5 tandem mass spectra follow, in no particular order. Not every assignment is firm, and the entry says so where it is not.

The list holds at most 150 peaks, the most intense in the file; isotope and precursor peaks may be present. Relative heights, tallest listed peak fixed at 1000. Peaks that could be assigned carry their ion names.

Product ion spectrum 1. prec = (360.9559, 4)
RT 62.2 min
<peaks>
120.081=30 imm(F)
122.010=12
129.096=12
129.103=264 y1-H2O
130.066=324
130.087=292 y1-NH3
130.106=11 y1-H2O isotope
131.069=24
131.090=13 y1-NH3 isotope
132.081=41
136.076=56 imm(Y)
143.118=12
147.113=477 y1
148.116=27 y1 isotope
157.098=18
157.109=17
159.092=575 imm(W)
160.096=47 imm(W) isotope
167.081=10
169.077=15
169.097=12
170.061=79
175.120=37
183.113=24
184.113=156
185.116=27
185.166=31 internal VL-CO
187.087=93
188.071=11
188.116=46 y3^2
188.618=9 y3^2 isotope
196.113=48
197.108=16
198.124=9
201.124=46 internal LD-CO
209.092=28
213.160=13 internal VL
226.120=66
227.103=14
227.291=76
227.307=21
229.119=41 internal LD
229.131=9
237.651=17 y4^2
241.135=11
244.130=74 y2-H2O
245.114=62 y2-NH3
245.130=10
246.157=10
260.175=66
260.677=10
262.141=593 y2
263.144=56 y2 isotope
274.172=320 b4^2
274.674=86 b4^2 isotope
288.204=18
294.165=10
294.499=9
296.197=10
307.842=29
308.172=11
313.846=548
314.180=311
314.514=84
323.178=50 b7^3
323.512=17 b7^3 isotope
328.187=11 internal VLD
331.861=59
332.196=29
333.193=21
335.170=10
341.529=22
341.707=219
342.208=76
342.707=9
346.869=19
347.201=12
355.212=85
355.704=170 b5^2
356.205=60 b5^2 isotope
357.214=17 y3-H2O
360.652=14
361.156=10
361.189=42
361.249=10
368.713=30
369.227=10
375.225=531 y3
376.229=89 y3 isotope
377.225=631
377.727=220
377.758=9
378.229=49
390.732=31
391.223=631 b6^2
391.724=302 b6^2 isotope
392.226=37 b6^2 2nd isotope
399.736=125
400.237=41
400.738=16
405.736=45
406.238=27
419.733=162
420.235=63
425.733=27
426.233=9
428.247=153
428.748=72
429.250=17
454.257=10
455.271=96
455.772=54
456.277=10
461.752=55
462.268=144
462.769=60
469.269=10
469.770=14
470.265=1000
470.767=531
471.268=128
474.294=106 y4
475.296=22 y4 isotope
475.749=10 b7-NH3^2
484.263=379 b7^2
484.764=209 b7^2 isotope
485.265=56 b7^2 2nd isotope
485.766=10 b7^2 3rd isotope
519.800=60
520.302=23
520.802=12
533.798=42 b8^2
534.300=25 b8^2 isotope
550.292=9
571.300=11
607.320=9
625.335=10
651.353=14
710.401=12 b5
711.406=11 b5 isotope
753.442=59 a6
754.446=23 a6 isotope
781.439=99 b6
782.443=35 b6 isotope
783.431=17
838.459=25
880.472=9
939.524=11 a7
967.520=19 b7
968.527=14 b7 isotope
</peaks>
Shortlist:
1) RSFK(+28.03)YAWVLDK | 75%
2) R(+28.03)SFKYAWVLDK | 15%
Positional isomers that this scan does not fully resolve.

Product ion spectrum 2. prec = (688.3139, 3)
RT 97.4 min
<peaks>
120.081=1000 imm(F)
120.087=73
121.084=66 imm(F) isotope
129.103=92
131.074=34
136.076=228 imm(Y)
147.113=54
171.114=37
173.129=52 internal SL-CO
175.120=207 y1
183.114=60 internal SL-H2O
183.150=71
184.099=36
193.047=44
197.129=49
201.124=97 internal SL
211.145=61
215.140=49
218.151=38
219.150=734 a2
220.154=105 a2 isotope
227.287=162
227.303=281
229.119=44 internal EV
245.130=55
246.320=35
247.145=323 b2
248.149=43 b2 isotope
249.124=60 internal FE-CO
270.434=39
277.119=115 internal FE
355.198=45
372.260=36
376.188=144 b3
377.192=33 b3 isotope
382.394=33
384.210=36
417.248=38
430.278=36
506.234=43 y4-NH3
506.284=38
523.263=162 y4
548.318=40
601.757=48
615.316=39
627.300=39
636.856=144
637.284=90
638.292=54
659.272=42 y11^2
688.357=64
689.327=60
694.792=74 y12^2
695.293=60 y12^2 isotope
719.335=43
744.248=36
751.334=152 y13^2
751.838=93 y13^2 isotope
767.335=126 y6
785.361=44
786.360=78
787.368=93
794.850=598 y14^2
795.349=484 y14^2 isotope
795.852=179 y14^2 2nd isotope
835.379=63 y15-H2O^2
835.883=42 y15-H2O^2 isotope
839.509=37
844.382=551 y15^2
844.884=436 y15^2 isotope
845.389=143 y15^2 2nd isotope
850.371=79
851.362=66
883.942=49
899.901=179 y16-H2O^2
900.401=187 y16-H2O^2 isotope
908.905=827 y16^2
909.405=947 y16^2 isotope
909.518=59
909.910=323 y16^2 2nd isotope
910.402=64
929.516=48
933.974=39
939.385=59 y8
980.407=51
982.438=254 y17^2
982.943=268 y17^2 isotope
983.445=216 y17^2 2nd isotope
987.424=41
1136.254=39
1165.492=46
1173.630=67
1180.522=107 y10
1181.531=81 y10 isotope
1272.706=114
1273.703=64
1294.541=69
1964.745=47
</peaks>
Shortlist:
1) VFEVSLADLQGDEDNAYR with a sodium ion in place of a proton (+21.982 Da); the site is not settled | 90%

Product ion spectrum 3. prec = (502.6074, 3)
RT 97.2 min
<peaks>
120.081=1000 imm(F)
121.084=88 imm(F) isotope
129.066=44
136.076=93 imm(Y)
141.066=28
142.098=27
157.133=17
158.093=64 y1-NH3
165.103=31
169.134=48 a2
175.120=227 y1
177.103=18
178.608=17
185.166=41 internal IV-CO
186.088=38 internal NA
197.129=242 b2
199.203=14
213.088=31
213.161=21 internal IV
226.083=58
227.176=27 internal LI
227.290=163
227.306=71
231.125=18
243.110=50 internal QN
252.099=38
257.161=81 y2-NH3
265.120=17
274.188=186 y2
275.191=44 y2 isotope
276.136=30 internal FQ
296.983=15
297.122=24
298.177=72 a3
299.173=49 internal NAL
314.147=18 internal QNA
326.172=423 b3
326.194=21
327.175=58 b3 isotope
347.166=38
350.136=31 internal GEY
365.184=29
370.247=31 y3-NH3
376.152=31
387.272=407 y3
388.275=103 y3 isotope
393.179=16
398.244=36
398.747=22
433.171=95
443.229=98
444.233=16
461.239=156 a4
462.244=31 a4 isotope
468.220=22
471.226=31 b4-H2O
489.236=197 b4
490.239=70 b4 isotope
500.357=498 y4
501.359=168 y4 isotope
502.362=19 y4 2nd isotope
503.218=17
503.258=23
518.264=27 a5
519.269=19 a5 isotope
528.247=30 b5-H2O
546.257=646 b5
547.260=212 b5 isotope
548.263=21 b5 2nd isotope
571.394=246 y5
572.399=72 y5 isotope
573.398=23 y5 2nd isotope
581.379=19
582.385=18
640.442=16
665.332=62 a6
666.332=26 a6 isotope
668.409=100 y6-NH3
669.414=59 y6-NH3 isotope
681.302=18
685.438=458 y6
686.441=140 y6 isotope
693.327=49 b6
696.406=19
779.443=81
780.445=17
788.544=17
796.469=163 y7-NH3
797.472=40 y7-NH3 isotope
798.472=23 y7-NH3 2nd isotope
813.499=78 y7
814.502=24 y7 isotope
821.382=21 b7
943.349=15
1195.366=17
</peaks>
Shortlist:
1) (+26.02)-LGEYGFQNALIVR | 90%

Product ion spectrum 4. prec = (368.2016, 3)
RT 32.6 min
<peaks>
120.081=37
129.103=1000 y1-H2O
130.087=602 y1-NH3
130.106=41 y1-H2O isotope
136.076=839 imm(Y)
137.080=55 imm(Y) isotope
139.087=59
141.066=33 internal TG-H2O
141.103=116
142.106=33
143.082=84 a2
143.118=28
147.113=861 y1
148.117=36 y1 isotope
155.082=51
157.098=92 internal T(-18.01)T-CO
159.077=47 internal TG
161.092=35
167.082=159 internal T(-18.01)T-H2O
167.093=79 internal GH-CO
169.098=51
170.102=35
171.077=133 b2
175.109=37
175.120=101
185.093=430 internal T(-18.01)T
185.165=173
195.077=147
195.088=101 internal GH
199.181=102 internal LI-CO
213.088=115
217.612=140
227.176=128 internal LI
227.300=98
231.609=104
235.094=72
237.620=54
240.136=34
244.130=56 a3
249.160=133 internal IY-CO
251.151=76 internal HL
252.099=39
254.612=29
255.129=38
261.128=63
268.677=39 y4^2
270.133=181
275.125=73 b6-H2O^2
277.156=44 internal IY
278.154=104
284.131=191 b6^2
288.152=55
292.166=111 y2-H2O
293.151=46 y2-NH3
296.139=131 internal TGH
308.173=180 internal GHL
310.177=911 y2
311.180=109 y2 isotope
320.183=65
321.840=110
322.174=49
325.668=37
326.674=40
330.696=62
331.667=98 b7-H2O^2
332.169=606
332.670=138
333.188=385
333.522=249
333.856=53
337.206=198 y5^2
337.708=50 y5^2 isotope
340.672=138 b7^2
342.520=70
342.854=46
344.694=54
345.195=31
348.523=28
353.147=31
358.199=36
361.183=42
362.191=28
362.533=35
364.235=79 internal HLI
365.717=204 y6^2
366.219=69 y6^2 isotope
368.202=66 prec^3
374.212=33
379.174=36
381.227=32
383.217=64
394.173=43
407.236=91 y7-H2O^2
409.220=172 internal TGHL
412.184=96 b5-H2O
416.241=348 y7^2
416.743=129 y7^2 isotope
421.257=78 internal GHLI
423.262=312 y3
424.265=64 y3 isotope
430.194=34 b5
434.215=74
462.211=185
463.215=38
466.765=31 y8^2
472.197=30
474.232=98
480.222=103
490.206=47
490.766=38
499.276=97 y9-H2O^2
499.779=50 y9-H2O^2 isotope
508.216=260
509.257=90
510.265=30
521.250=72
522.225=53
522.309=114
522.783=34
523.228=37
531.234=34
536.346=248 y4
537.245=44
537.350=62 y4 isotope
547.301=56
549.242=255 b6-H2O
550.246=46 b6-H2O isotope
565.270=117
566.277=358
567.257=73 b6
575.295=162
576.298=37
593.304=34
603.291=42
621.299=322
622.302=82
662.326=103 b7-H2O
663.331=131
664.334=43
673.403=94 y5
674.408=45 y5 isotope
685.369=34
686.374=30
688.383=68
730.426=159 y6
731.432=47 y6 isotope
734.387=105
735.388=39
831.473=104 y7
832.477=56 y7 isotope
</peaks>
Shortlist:
1) ST(-18.01)TTGHLIYK | 45%
2) S(-18.01)TTTGHLIYK | 30%
3) STT(-18.01)TGHLIYK | 10%
Positional isomers that this scan does not fully resolve.

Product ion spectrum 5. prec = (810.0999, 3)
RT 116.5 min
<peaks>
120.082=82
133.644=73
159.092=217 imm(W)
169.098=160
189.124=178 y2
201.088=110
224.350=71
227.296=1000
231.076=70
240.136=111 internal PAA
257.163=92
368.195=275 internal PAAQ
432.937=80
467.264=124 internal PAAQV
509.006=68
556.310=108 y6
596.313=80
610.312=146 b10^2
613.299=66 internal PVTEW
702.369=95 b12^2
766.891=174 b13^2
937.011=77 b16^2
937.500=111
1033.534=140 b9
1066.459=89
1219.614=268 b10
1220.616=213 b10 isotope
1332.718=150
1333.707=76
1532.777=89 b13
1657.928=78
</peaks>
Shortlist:
1) LQVEHPVTEWIAEINLPAAQVA | 90%

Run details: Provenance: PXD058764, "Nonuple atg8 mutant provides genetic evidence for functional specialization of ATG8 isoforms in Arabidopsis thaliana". The sample was obtained from Arabidopsis thaliana. Sample details: strain: Col-0; material: seedlings, 7-day-old; extract: streptavidin pull-down of biotinylated proteins, on-bead trypsin digest. The protein sample was treated with trypsin for digestion. MS instrument: Orbitrap Exploris 480 | fragmentation: HCD.